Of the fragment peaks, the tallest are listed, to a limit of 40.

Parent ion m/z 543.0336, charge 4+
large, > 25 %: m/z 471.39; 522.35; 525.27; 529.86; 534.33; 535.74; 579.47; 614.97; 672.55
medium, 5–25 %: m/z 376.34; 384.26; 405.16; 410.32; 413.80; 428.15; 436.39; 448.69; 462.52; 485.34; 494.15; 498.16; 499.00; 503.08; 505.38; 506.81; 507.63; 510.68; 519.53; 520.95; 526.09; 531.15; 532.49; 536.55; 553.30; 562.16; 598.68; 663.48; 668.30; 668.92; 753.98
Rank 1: QHAVINYDASTDEHLVK(+229.16) (prob. 99%)
Mods: a TMT 6/10/11-plex tag on K17
Chemical formula: C92[13C]4H150N25[15N]O31
Theoretical neutral mass: 2168.1065 Da
Error: -0.5 ppm
Explained intensity: 43%
Backbone bonds with an ion: 7 of 16
From protein: Centrosomal protein of 170 kDa (CEP170, Q5SW79)
Residues: 42-58
Organism: Homo sapiens
Neutral mass: 2168.105 Da
Assigned peaks: 376.34 is y1, 413.80 is b7++, 436.39 is b4, 471.39 is b8++, 485.34 is y6++, 503.08 is y11+++, 506.81 is b9++, 579.47 is y8++, 614.97 is y9++, 663.48 is b6 or y10-H2O++, 672.55 is y10++, 753.98 is y11++

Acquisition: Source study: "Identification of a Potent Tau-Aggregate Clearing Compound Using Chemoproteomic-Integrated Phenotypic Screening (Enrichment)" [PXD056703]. Organism of origin: Homo sapiens. Experimental condition: strain: SH-SY5Y; material: cell lysate; extract: streptavidin enrichment of probe-labelled proteins. Digestion: trypsin. MS instrument: Orbitrap Fusion Lumos | fragmentation: CID. The fragment scans are low resolution (about ±0.5 m/z).